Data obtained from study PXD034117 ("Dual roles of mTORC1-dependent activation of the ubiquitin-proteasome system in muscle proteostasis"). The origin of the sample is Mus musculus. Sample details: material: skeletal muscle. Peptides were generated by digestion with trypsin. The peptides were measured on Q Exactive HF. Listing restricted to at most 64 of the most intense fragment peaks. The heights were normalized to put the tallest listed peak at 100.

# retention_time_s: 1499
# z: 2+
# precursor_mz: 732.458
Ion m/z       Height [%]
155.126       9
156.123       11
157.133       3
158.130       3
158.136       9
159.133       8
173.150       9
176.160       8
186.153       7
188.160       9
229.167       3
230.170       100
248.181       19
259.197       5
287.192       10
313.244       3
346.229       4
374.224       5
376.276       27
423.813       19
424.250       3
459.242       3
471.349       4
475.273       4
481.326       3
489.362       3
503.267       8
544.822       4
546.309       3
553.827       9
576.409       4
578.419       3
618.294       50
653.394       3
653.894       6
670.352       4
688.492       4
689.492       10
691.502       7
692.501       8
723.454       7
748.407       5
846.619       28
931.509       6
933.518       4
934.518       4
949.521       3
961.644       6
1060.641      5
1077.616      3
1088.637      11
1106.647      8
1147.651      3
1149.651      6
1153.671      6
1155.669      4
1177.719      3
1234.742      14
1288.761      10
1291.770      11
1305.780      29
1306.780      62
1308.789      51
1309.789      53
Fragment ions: 230.17 [cleaved tag], 259.20 [a(1)], 287.19 [b(1)], 346.23 [a(2)], 374.22 [b(2)], 376.28 [y(1)], 475.27 [a(3)], 481.33 [y(4)++], 503.27 [b(3)], 544.82 [b(6)++], 618.29 [b(4)], 723.45 [parent-H2O++], 846.62 [y(3)], 961.64 [y(4)], 1060.64 [a(6)], 1088.64 [b(6)], 1177.72 [y(6)]
Candidate sequences:
1. (+229.16)-GSEDLK(+229.16)K(+229.16) (confidence 95%)
Calculated monoisotopic mass: 1462.8964 Da; Intensity explained: 37%; Measured neutral mass: 1462.901 Da